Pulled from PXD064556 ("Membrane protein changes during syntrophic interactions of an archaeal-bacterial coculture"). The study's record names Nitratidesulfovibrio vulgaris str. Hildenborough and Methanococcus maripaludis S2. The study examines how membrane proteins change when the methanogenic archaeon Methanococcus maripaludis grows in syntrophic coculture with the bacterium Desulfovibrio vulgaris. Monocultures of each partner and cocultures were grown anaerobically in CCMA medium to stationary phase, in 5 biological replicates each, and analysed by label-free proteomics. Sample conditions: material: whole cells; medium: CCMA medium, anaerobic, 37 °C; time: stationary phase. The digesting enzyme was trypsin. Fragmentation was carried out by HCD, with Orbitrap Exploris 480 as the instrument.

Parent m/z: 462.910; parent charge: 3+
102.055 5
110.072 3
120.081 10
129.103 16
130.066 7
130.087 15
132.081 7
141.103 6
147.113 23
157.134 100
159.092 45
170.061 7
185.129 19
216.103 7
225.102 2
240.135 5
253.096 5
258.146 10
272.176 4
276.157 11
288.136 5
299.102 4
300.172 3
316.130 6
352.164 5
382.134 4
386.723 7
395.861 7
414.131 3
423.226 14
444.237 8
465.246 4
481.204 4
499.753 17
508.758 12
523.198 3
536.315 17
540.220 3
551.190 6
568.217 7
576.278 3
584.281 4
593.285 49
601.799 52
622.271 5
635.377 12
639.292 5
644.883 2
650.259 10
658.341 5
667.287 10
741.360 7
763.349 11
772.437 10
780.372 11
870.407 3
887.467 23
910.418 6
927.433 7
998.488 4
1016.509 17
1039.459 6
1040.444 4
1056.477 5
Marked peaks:
  157.134 a2
  601.799 y9^2
  593.285 y9-NH3^2
  159.092 imm. W
  147.113 y1
  887.467 y7
  185.129 b2
  1016.509 y8
  536.315 y4
  499.753 y8-H2O^2
  129.103 y1-H2O
  130.087 y1-NH3
  423.226 y3
  508.758 y8^2
  635.377 y5
  276.157 y2
  258.146 y2-H2O
  772.437 y6
  120.081 imm. F
  444.237 y7^2
  568.217 internal WEDH
  130.066 y2-NH3^2
  386.723 y6^2
  316.130 internal WE
  288.136 internal WE-CO
  658.341 y10^2
  102.055 imm. E
  352.164 internal DHV
  253.096 internal DH
  481.204 internal EDHV
  465.246 internal DHVL
  272.176 internal LW-CO
  382.134 internal EDH
  110.072 imm. H
  300.172 internal LW
Putative peptide: ALWEDHVLFEK
Confidence: 0.99
Modifications: none; Chemical formula: C66H95N15O18; Share of listed intensity explained: 78%; Bond coverage: 10 of 10; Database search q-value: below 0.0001; From protein: DUF465 domain-containing protein (DVU_1375, Q72CA8); Residues: 21-31; Neutral mass: 1385.708 Da; Order not fixed by the main ion series: none